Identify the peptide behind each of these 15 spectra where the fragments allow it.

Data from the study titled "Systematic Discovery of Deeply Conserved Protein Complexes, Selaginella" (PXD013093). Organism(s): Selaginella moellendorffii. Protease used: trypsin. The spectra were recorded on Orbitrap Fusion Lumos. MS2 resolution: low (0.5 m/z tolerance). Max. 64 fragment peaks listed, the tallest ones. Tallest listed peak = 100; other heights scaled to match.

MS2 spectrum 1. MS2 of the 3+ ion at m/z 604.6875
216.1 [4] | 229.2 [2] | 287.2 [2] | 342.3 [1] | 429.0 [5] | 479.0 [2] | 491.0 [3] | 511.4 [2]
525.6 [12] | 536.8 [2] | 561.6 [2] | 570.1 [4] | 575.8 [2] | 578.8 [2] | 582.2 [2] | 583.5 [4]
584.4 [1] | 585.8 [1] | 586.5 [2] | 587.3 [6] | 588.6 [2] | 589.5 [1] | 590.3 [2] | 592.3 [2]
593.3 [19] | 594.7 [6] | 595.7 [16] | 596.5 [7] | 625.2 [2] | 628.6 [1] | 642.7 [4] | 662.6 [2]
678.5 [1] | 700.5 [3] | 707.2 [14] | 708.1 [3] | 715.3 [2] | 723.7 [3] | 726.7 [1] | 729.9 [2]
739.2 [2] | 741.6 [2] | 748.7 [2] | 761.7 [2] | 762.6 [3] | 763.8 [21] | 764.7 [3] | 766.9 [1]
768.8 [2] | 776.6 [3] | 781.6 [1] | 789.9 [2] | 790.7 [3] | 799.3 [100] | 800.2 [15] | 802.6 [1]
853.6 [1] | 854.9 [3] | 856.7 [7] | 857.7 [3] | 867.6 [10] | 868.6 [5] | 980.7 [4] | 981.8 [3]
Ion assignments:
593.3 → y11++
642.7 → y12++
707.2 → y13++
763.8 → y14++
799.3 → y15++
216.1 → b2
Suggested sequence: SQAIEVISKPTVLVAEK (prob. 99%)
Elemental formula: C81H142N20O26
Matched intensity: 46%
Protein: D-3-phosphoglycerate dehydrogenase (SELMODRAFT_102593, D8RVU4)
Residues: 79-95
Precursor neutral mass: 1811.041 Da

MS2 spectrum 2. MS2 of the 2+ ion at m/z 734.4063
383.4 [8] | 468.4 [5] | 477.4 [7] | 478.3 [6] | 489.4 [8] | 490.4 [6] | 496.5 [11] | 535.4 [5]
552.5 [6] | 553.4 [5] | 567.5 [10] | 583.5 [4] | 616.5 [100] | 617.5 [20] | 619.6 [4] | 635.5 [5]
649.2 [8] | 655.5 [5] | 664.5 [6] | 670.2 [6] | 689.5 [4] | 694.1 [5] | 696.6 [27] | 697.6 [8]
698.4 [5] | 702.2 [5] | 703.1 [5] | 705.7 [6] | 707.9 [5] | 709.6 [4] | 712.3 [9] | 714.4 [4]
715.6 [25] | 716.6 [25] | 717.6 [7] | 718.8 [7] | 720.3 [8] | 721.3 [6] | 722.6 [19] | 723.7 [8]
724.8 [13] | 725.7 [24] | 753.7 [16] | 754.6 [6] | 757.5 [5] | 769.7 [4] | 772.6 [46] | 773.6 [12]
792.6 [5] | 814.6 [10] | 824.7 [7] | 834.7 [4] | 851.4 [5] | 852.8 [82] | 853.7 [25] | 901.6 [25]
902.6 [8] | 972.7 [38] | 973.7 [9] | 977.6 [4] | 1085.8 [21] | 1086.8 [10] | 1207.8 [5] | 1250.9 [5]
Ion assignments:
616.5 → y6
715.6 → y7
772.6 → y8
901.6 → y9
972.7 → y10
1085.8 → y11
635.5 → y13++
383.4 → b4
496.5 → b5
567.5 → b6
696.6 → b7
753.7 → b8
852.8 → b9
1250.9 → b13
834.7 → b9-H2O
824.7 → a9
617.5 → y6 isotope
773.6 → y8 isotope
853.7 → b9 isotope
902.6 → y9 isotope
973.7 → y10 isotope
1086.8 → y11 isotope
Suggested sequence: VVAIIAEGVPEGDAK (prob. 99%)
Elemental formula: C65H110N16O22
Matched intensity: 63%
Precursor neutral mass: 1466.798 Da

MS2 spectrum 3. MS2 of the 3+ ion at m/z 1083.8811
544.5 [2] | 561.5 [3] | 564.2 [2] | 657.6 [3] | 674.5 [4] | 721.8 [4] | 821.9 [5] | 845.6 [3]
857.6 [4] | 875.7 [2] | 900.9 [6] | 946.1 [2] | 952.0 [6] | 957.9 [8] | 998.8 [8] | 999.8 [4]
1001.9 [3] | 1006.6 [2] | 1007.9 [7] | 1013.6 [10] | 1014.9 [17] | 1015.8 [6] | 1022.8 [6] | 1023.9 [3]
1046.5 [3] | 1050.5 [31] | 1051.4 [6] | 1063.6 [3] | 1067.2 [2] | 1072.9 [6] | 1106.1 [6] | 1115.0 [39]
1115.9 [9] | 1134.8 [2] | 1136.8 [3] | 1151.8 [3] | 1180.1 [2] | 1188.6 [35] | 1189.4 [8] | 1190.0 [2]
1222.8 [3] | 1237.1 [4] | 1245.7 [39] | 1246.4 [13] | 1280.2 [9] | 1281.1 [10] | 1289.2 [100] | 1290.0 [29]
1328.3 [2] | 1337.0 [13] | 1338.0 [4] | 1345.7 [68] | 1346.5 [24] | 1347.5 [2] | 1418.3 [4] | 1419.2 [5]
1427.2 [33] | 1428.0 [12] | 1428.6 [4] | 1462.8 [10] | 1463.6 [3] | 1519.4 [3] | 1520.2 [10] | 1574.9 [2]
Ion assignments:
998.8 → y9
564.2 → y10++
721.8 → y13++
821.9 → y15++
900.9 → y17++
957.9 → y18++
1014.9 → y19++
1050.5 → y20++
1115.0 → y21++
1519.4 → y28++
561.5 → b5
674.5 → b6
875.7 → b8
1022.8 → b9
1151.8 → b10
1222.8 → b11
544.5 → b5-NH3
657.6 → b6-NH3
1134.8 → b10-NH3
1337.0 → b12 or y12-H2O
999.8 → y9 isotope
1023.9 → b9 isotope
Suggested sequence: IVNAYLSNFEANNSAAESEVKPQSLLSEPK (prob. 90%)
Elemental formula: C142H225N37O50
Matched intensity: 25%
Precursor neutral mass: 3248.621 Da

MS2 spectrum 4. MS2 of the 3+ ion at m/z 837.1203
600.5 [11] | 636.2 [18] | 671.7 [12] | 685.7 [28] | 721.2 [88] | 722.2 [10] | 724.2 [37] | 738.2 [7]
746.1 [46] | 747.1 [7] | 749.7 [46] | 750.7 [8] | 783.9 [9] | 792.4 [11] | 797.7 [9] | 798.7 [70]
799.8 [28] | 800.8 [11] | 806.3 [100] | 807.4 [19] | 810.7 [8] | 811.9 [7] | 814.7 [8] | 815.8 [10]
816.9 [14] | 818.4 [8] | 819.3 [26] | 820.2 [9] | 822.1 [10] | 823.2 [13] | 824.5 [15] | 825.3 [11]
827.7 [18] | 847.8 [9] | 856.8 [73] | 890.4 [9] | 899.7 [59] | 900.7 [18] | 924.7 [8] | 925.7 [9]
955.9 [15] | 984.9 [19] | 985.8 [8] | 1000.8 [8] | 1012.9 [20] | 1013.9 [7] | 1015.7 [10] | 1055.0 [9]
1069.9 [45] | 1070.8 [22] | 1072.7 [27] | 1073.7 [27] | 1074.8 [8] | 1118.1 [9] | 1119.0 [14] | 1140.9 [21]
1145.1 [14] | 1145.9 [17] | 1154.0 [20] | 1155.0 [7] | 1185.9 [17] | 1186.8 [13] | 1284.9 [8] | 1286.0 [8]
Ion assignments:
600.5 → y6
798.7 → y8
899.7 → y9
1012.9 → y10
1069.9 → y11
1140.9 → y12
1072.7 → b9
636.2 → b11++
685.7 → b12++
721.2 → b13++
749.7 → b14++
806.3 → b15++
856.8 → b16++
955.9 → b18++
1154.0 → b22++
847.8 → b16-H2O++
799.8 → y8 isotope
900.7 → y9 isotope
1013.9 → y10 isotope
1070.8 → y11 isotope
Suggested sequence: LKNHPDGFYVVVAGITPTPLGEGK (prob. 90%)
Elemental formula: C116H181N29O33
Matched intensity: 56%
Protein: formate--tetrahydrofolate ligase (SELMODRAFT_411965, D8RJL4)
Residues: 10-33
Precursor neutral mass: 2508.339 Da

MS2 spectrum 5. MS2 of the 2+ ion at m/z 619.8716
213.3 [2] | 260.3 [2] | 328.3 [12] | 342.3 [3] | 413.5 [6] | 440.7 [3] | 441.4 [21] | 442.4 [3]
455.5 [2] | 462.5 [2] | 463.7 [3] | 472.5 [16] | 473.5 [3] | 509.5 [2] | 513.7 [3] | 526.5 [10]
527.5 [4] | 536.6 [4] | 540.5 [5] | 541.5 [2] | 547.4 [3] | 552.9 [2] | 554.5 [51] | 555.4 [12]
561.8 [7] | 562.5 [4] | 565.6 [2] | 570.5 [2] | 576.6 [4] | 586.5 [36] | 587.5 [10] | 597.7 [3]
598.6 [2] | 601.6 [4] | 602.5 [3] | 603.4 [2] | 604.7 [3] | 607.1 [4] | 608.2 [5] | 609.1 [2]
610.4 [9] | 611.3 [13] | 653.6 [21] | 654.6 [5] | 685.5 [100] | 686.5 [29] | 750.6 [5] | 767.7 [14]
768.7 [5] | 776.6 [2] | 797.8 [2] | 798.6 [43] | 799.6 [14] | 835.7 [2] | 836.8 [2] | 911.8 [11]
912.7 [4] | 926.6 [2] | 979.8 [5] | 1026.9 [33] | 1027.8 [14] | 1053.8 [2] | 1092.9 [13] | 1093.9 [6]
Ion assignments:
260.3 → y2
472.5 → y4
586.5 → y5
685.5 → y6
798.6 → y7
911.8 → y8
1026.9 → y9
213.3 → b2
328.3 → b3
441.4 → b4
554.5 → b5
653.6 → b6
767.7 → b7
979.8 → b9
1092.9 → b10
455.5 → y4-NH3
536.6 → b5-H2O
750.6 → b7-NH3
413.5 → a4
526.5 → a5
836.8 → a8
611.3 → p-H2O++
442.4 → b4 isotope
473.5 → y4 isotope
555.4 → b5 isotope
587.5 → y5 isotope
654.6 → b6 isotope
686.5 → y6 isotope
768.7 → b7 isotope
799.6 → y7 isotope
912.7 → y8 isotope
1027.8 → y9 isotope
1093.9 → b10 isotope
Suggested sequence: VLDLIVNPDIK (prob. 99%)
Elemental formula: C57H99N13O17
Matched intensity: 85%
Precursor neutral mass: 1237.729 Da

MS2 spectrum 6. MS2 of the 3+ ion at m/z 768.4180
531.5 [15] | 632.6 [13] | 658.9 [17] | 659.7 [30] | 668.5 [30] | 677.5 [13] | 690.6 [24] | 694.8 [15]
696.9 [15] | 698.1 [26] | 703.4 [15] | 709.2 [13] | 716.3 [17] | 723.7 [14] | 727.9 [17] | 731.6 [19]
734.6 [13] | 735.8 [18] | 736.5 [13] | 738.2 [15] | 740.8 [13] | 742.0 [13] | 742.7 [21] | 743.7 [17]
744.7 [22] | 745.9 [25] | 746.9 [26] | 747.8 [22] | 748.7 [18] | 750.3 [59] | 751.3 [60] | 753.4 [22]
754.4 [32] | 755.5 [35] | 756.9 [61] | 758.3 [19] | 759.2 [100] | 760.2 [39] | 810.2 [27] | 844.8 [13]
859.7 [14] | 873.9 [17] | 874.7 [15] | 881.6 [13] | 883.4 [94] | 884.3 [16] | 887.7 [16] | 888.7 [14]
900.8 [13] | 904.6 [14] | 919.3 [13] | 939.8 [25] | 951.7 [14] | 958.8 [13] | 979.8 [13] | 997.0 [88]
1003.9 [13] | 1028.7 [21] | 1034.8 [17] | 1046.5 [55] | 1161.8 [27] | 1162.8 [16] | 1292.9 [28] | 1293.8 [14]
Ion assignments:
1292.9 → y13
690.6 → y14++
754.4 → y15++
883.4 → y17++
939.8 → y18++
997.0 → y19++
1046.5 → y20++
668.5 → b6
1028.7 → b20++
1293.8 → y13 isotope
Suggested sequence: VLVNIEQQSPDIAQGVHGLGTK (prob. 90%)
Elemental formula: C100H167N29O33
Matched intensity: 26%
Protein: S-adenosylmethionine synthase (SELMODRAFT_139062, D8QRE3)
Residues: 92-113
Precursor neutral mass: 2302.232 Da

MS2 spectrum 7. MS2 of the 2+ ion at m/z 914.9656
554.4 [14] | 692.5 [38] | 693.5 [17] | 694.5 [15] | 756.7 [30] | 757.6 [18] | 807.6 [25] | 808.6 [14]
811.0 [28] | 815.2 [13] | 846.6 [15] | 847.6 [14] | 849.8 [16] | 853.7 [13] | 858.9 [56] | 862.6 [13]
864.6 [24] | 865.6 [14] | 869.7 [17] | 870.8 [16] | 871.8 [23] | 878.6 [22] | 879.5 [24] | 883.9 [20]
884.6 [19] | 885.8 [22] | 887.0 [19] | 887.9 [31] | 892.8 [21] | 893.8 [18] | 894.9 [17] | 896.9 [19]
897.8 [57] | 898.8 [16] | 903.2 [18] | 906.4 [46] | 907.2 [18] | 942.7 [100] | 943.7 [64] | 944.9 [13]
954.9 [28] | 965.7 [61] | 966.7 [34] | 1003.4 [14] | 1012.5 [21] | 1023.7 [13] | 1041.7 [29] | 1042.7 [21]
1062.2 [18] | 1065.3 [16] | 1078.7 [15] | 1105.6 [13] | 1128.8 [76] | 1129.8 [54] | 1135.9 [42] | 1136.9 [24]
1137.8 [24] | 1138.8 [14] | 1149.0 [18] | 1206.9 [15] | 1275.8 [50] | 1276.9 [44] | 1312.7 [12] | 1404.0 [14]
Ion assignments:
756.7 → y6
942.7 → y8
1041.7 → y9
1128.8 → y10
1275.8 → y11
1404.0 → y12
858.9 → y15++
554.4 → b5
1023.7 → y9-H2O
869.7 → b8-H2O
906.4 → p-H2O++
757.6 → y6 isotope
943.7 → y8 isotope
1042.7 → y9 isotope
1129.8 → y10 isotope
1276.9 → y11 isotope
Suggested sequence: LPTNQFSVGEYYLAAR (prob. 99%)
Elemental formula: C84H125N21O25
Matched intensity: 39%
Protein: Endoplasmic reticulum vesicle transporter C-terminal domain-containing protein (SELMODRAFT_236933, D8TCE5)
Residues: 249-264
Precursor neutral mass: 1827.917 Da

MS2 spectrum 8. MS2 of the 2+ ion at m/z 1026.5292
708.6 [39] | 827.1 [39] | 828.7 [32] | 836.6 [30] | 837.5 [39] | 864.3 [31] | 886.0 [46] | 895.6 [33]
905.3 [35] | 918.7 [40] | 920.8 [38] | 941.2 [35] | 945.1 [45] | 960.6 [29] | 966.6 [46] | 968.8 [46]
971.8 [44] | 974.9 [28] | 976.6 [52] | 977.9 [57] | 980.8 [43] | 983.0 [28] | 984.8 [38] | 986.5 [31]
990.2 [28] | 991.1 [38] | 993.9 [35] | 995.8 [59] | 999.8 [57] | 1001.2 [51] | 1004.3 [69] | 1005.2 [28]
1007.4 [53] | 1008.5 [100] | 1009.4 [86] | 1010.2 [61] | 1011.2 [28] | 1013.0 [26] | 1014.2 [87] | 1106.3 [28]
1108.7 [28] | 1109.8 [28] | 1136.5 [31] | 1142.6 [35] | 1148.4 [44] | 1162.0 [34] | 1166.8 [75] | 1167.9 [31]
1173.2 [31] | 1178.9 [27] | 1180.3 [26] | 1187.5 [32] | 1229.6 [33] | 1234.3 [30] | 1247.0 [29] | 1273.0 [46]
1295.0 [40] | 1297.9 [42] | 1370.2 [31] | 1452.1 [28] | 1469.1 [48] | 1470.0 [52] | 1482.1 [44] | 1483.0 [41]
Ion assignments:
895.6 → y8
1109.8 → y10
1166.8 → y11
1297.9 → y12
1469.1 → y14
1273.0 → b13
1167.9 → y11 isotope
1470.0 → y14 isotope
Suggested sequence: ALTNAIGNMGLTDSYAQALK (prob. 90%)
Elemental formula: C88H146N24O30S
Matched intensity: 13%
Protein: Alpha-1,4 glucan phosphorylase (PHS1, D8SZZ5)
Residues: 84-103
Precursor neutral mass: 2051.044 Da

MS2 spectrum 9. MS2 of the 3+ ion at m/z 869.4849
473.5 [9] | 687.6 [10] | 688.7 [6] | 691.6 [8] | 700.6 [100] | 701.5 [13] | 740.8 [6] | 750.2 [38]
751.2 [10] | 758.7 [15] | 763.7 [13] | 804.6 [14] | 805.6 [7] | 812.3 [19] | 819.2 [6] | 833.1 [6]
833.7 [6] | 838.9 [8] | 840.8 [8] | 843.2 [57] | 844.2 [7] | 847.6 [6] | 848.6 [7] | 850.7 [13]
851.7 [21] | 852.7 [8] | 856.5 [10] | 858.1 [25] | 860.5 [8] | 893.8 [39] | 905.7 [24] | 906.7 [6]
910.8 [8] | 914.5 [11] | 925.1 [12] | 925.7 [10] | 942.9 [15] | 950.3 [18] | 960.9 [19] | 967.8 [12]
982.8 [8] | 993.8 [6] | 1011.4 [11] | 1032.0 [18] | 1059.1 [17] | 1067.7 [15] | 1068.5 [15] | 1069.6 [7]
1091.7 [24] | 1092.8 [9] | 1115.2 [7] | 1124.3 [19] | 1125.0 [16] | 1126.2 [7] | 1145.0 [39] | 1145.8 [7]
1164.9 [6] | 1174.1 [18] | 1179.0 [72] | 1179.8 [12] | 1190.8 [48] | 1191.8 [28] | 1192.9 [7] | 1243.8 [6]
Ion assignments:
473.5 → y4
687.6 → y6
758.7 → y7
1243.8 → y12
833.1 → b15++
925.1 → b17++
960.9 → b18++
1011.4 → b19++
1067.7 → b20++
1124.3 → b21++
1174.1 → b22++
1115.2 → b21-H2O++
Suggested sequence: EQRPLLIVAEDVDGEALATLIVNK (prob. 90%)
Elemental formula: C115H196N30O38
Matched intensity: 14%
Precursor neutral mass: 2605.433 Da

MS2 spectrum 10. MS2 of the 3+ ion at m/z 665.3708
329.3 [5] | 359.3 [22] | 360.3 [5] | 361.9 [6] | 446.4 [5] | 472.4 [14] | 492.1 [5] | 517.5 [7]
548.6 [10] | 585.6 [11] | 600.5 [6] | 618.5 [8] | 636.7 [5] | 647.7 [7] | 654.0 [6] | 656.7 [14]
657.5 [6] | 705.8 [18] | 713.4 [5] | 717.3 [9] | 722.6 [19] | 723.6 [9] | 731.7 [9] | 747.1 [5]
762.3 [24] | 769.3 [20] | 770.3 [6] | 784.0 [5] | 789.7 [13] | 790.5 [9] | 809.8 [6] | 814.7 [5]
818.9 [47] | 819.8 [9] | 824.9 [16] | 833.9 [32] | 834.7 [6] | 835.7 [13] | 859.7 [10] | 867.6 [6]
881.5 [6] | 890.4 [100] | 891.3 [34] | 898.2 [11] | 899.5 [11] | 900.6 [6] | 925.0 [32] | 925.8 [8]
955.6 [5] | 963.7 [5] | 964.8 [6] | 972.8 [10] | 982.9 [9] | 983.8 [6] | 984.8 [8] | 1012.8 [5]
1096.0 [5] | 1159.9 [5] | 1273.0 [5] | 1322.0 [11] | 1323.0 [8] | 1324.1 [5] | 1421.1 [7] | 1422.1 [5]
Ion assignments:
359.3 → y3
472.4 → y4
585.6 → y5
722.6 → y6
361.9 → y6++
835.7 → y7
982.9 → y8
492.1 → y8++
1096.0 → y9
548.6 → y9++
1322.0 → y11
769.3 → y13++
833.9 → y14++
890.4 → y15++
329.3 → b3
899.5 → b8
1012.8 → b9
1159.9 → b10
1273.0 → b11
705.8 → b12++
762.3 → b13++
818.9 → b14++
925.0 → b16++
964.8 → y8-H2O
809.8 → b14-H2O++
360.3 → y3 isotope
723.6 → y6 isotope
900.6 → b8 isotope
983.8 → y8 isotope
1323.0 → y11 isotope
Suggested sequence: SKLESQPELFIHIIPDK (prob. 99%)
Elemental formula: C92H148N22O27
Matched intensity: 63%
Precursor neutral mass: 1993.091 Da

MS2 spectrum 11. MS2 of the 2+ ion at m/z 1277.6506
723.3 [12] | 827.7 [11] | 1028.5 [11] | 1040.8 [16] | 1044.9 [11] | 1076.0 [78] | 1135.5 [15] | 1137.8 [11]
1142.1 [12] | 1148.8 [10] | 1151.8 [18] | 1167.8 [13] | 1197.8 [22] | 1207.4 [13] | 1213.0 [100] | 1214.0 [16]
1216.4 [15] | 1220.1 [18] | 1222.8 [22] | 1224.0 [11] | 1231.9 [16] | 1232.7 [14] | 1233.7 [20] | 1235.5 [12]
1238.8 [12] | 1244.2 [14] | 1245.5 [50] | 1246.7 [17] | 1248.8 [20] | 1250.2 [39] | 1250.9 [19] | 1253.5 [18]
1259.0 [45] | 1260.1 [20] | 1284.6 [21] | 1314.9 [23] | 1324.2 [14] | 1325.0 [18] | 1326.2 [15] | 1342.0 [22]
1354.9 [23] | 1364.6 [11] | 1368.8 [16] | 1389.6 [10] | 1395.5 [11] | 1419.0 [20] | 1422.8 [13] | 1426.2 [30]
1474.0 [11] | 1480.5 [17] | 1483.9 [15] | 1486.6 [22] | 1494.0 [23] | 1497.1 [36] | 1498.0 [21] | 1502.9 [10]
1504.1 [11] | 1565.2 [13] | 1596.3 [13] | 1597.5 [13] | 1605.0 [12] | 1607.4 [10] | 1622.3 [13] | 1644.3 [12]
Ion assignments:
1028.5 → b11 or y9
Suggested sequence: HFAVAAASSADSNPAERVTSPSLIR (prob. 60%)
Precursor neutral mass: 2553.287 Da

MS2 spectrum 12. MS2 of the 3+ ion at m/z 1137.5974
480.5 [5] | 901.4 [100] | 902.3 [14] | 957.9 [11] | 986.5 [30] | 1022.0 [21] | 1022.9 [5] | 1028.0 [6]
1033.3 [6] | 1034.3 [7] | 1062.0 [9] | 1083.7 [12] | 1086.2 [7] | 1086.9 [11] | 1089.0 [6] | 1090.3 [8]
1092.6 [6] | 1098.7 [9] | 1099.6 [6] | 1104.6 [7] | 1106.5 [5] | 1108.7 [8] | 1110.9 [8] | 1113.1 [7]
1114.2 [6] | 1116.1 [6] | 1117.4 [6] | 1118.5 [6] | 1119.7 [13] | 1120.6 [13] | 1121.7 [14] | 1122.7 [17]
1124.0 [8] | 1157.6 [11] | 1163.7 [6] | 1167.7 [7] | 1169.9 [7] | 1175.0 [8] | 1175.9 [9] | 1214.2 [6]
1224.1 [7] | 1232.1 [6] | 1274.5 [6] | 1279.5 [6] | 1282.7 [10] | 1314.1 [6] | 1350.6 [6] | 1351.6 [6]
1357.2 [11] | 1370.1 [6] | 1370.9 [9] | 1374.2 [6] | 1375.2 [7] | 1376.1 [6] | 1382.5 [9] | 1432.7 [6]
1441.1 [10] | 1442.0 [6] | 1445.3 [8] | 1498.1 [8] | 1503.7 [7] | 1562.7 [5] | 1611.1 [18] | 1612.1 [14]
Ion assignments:
1110.9 → y10
901.4 → y17++
986.5 → y19++
1022.0 → y20++
1121.7 → y22++
1157.6 → y23++
1314.1 → y26++
1098.7 → b11
1169.9 → b12
1370.1 → b14
1441.1 → b15
1498.1 → b16
1611.1 → b17
957.9 → y18++ or y28+++
1099.6 → b11 isotope
1442.0 → b15 isotope
1612.1 → b17 isotope
Suggested sequence: DPGASLMLAELAAEAGLPPGVLNIVHGTNDVVNR (prob. 90%)
Elemental formula: C148H244N42O48S
Matched intensity: 44%
Precursor neutral mass: 3409.770 Da

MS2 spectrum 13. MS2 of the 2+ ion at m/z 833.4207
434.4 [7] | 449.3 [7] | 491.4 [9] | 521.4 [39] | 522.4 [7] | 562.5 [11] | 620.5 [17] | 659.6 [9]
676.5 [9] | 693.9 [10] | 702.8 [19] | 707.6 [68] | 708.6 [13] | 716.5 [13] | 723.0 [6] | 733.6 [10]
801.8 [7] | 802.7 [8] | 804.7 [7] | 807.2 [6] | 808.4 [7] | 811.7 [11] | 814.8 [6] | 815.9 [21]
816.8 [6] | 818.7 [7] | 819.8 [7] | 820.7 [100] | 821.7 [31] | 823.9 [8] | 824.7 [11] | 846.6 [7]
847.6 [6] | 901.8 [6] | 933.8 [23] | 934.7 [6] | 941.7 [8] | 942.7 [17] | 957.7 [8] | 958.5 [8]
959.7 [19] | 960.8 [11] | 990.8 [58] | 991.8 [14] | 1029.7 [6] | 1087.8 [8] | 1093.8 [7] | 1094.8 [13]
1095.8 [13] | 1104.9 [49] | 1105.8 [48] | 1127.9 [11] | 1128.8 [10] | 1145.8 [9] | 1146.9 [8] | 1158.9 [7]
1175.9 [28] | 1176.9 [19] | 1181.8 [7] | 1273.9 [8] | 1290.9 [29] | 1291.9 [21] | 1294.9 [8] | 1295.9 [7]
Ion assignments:
434.4 → y4
521.4 → y5
620.5 → y6
707.6 → y7
820.7 → y8
933.8 → y9
990.8 → y10
1104.9 → y11
1175.9 → y12
1290.9 → y13
702.8 → y14++
491.4 → b4
562.5 → b5
676.5 → b6
733.6 → b7
846.6 → b8
959.7 → b9
1145.8 → b11
802.7 → y8-H2O
1158.9 → y12-NH3
659.6 → b6-NH3
716.5 → b7-NH3
941.7 → b9-H2O
942.7 → b9-NH3
1029.7 → b10-NH3
1127.9 → b11-H2O
818.7 → a8
824.7 → p-H2O++
522.4 → y5 isotope
708.6 → y7 isotope
821.7 → y8 isotope
934.7 → y9 isotope
960.8 → b9 isotope
991.8 → y10 isotope
1128.8 → b11-H2O isotope
1146.9 → b11 isotope
1176.9 → y12 isotope
1291.9 → y13 isotope
Suggested sequence: FDIDANGILSVSATDK (prob. 99%)
Elemental formula: C72H116N18O27
Matched intensity: 74%
Precursor neutral mass: 1664.827 Da

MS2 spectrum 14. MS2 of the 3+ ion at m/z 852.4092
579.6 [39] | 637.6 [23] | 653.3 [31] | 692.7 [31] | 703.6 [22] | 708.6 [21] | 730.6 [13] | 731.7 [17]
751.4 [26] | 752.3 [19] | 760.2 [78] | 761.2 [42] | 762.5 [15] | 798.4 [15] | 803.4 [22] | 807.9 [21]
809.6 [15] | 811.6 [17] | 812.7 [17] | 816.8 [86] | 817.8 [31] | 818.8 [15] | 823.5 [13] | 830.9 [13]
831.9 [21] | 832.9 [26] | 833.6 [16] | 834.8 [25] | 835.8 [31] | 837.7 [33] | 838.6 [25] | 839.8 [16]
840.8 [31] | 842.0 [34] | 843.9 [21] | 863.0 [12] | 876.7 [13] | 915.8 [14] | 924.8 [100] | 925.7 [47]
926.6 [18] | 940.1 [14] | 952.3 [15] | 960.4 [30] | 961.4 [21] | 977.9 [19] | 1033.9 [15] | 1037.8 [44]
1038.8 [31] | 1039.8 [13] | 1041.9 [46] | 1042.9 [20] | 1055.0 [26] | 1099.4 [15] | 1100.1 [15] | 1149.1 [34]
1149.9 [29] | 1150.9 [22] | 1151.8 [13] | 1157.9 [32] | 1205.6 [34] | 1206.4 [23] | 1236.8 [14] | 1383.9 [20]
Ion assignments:
637.6 → y5
708.6 → y6
837.7 → y7
1037.8 → y9
811.6 → b7
703.6 → b12++
760.2 → b13++
816.8 → b14++
960.4 → b17++
1041.9 → b18++
1099.4 → b19++
915.8 → b16-H2O++
924.8 → y8 or b16++
1038.8 → y9 isotope
Suggested sequence: M[Oxidation]IHNGIEYGDMQLISEAYDVLK (prob. 60%) or MIHNGIEYGDM[Oxidation]QLISEAYDVLK (prob. 30%)
Protein: 6-phosphogluconate dehydrogenase, decarboxylating (SELMODRAFT_127384, D8SXT1)
Residues: 189-210
Precursor neutral mass: 2554.206 Da

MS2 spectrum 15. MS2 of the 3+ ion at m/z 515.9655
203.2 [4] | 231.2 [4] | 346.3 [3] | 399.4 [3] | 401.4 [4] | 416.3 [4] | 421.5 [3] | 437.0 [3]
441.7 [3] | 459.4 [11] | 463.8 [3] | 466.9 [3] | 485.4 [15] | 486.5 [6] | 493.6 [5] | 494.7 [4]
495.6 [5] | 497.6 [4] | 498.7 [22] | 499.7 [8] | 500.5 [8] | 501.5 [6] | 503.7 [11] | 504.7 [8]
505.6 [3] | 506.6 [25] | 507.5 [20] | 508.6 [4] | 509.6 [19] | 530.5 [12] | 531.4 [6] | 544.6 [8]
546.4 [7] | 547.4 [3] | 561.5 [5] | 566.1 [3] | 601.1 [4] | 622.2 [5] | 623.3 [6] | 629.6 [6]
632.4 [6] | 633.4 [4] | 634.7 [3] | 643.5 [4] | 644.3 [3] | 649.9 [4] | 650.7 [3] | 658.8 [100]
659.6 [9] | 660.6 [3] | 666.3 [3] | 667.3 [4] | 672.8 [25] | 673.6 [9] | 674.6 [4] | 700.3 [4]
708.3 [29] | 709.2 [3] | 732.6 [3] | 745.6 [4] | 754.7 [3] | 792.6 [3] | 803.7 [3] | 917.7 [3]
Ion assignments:
346.3 → y3
459.4 → y4
530.5 → y5
629.6 → y6
792.6 → y7
566.1 → y10++
658.8 → y12++
708.3 → y13++
231.2 → b2
416.3 → b4
754.7 → b7
917.7 → b8
203.2 → a2
Suggested sequence: MVANKPIYVALAQK (prob. 99%)
Elemental formula: C71H120N18O18S
Matched intensity: 35%
Precursor neutral mass: 1544.875 Da